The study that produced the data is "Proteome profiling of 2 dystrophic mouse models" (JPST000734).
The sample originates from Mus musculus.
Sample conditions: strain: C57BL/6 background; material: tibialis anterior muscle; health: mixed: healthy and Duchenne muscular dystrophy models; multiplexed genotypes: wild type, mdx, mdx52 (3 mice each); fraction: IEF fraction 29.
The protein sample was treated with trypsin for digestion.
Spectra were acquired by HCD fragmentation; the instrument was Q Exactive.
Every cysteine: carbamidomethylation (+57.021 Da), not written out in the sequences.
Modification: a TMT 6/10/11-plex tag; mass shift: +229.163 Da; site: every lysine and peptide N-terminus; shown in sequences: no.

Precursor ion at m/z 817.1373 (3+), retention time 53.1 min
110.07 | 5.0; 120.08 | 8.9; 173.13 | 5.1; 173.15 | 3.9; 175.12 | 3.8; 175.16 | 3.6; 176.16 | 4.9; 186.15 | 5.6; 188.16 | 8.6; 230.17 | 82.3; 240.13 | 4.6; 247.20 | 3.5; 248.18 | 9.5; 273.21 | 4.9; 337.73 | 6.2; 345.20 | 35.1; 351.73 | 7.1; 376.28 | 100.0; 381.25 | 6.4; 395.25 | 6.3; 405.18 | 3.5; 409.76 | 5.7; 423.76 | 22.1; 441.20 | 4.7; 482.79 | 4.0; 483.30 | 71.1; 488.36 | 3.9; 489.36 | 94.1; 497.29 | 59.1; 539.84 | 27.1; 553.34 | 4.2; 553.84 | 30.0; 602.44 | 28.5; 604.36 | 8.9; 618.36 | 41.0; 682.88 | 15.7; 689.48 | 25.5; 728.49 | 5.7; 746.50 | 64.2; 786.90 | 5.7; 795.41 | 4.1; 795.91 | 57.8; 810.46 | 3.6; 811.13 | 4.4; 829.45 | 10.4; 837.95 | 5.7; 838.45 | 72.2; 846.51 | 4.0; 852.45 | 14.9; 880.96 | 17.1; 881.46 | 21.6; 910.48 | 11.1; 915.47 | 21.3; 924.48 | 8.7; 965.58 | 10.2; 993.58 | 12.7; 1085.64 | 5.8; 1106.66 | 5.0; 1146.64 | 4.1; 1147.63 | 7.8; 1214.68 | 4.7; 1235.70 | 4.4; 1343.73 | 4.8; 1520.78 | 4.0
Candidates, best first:
#1 DKSGFIEED(-18.01)ELGSILK, 0.75
#2 DKSGFIEEDE(-18.01)LGSILK, 0.10
The doubt is over which residue is modified.
Observed mass: 2448.390 Da
Fragment assignments (best match):
mz,ion
120.08,imm. F
230.17,cleaved tag
345.20,b(1)
351.73,b(2)^2
376.28,y(1)
395.25,b(3)^2
423.76,b(4)^2
489.36,y(2)
497.29,b(5)^2
553.84,b(6)^2
602.44,y(3)
618.36,b(7)^2
682.88,b(8)^2
689.48,y(4)
728.49,y(5)-H2O
746.50,y(5)
786.90,b(10)-H2O^2
795.91,b(10)^2
811.13,precursor-H2O^3
846.51,b(4)
852.45,b(11)^2
880.96,b(12)^2
881.46,b(12)^2 M+1
915.47,b(13)-H2O^2
924.48,b(13)^2
965.58,a(5)
993.58,b(5)
1085.64,y(8)
1106.66,b(6)
1214.68,y(9)
1235.70,b(7)
1343.73,y(10)